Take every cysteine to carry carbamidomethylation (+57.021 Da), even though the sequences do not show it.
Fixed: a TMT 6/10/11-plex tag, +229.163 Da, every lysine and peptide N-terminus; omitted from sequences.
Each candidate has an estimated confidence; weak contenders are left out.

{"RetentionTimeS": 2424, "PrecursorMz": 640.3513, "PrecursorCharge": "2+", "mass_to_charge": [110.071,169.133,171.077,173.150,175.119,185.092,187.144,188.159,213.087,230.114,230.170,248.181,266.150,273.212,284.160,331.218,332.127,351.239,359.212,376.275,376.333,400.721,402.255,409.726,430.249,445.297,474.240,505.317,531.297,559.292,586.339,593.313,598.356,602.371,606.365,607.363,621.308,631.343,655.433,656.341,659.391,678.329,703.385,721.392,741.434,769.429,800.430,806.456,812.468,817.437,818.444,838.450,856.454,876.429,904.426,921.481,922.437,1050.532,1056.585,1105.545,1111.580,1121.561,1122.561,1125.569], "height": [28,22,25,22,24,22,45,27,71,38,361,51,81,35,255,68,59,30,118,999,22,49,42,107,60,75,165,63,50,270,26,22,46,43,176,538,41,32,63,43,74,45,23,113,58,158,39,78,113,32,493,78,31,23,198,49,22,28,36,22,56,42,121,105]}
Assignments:
m/z 376.275: y1 +K
m/z 505.317: y2 +E
m/z 602.371: y3 +P
m/z 659.391: y4 +G
m/z 806.456: y5 +F
m/z 921.481: y6 +D
m/z 359.212: b1 +E
m/z 474.240: b2 +D
m/z 621.308: b3 +F
m/z 678.329: b4 +G
m/z 904.426: b6 +PE
m/z 331.218: a1
m/z 593.313: a3
m/z 876.429: a6
m/z 631.343: precursor-18(2+)
m/z 230.170: whole tag
ID: EDFGPEK, 99%
Elemental formula: C52[13C]8H92N10[15N]2O18 | Precursor error: +1.5 ppm | Bonds covered: 6 of 6 | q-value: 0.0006 | From protein: Microtubule-associated protein 1B (Map1b, P14873) | Species: Mus musculus | Measured neutral mass: 1278.688 Da

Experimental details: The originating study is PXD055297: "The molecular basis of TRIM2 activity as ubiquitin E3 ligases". Species listed for the study: Homo sapiens and Mus musculus. Sample details: method: TMT isobaric labelling, high pH reversed-phase fractionation, nanoLC-MS/MS DDA; fraction: fraction 7. Protease used: trypsin. The method of fragmentation was HCD.